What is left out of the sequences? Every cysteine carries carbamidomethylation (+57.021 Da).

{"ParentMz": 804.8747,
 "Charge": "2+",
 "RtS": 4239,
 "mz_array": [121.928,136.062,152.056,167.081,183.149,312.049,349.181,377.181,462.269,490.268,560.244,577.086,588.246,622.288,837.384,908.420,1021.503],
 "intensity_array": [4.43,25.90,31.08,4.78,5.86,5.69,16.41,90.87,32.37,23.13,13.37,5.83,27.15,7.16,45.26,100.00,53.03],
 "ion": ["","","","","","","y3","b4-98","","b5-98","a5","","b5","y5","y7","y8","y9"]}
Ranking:
1. [Gln->pyro-Glu]-QVS[Phospho]PLLASQSWSSR	90%
Molecular formula: C67H106N19O25P
Monoisotopic mass: 1607.7345 Da
Share of listed intensity explained: 76%
Cleavages seen: 5 of 13
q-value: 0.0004
Precursor neutral mass: 1607.735 Da
Stretches of unproven order: Q1-L5, S8-Q9, S10-W11, S12-R14

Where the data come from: Material from Homo sapiens was analysed. Experimental condition: material: cancer cell line. The sample was digested using trypsin. Run on Q Exactive Plus.